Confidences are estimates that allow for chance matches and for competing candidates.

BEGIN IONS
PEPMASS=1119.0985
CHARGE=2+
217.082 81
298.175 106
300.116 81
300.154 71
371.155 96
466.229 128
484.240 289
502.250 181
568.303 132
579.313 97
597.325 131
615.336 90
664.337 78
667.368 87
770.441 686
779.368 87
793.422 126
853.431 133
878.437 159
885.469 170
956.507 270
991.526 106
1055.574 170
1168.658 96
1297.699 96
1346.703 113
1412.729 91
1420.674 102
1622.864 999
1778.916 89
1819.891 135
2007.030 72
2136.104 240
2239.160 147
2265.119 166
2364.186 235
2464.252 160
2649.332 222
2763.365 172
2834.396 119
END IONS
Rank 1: IADTTLPLDELVADPVQAVEK
Confidence: 99%
Not ruled out: none
Modified residues: none | Observed mass: 2236.182 Da | Order not shown by the fragments: I1-D3, P7-L8, P15-K21
Peak labels:
* 217.082 = int DT
* 300.154 = b3
* 484.240 = b5-H2O
* 502.250 = b5
* 597.325 = b6-H2O
* 615.336 = b6
* 667.368 = int PLDELV
* 770.441 = y7
* 885.469 = y8
* 956.507 = y9
* 1055.574 = y10
* 1168.658 = y11
* 1297.699 = y12
* 1412.729 = y13
* 1622.864 = y15

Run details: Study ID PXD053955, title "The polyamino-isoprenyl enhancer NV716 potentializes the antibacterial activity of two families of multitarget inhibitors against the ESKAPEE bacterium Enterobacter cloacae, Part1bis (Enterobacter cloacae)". The sample was prepared from Enterobacter cloacae. Conditions of this sample: strain: ATCC 23355; material: cell lysate; extract: streptavidin enrichment of click-labelled proteins. Protease for the digest: trypsin. Spectrometer: Q Exactive Plus. Fragments with a clear isotope pattern were recalculated as singly charged ions.